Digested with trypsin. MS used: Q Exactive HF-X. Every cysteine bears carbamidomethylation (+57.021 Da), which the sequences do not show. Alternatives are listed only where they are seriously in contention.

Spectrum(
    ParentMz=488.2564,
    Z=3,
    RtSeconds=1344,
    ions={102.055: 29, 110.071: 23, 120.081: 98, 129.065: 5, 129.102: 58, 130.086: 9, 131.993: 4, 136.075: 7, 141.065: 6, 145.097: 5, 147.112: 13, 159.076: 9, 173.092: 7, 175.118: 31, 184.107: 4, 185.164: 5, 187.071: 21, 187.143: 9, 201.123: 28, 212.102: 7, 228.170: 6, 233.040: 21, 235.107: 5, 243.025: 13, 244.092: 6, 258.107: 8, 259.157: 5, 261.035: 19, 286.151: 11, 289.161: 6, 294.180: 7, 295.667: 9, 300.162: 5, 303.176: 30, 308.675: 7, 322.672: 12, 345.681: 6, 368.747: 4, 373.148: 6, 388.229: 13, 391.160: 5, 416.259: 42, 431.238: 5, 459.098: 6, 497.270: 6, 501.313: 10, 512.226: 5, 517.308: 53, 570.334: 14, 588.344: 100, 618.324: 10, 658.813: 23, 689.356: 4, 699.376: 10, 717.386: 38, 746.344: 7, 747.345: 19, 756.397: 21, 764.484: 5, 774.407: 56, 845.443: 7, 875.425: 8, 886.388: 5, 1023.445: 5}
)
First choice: VKENFAGEATLQR
Confidence: 0.90
Other possibilities: none
Modifications: none
Cleavages seen: 9 of 12
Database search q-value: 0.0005
From protein: Apolipoprotein B-100 (APOB, P04114)
Location: 3546-3558
Taxon: Homo sapiens
Residues the ladder does not order: V1-K2, E3-F5
Annotation: 102.055 is E immonium | 120.081 is F immonium | 129.065 is int AG | 145.097 is int AT-CO | 159.076 is int GE-CO | 173.092 is int AT | 175.118 is y1 | 187.071 is int GE | 228.170 is b2 | 244.092 is int EN | 258.107 is int AGE | 259.157 is y4++ | 286.151 is y2-NH3 | 303.176 is y2 | 373.148 is int ENF-H2O | 391.160 is int ENF | 416.259 is y3 | 517.308 is y4 | 570.334 is y5-H2O | 588.344 is y5 | 618.324 is b5 | 689.356 is b6 | 699.376 is y6-H2O | 717.386 is y6 | 756.397 is y7-H2O | 774.407 is y7 | 845.443 is y8 | 875.425 is b8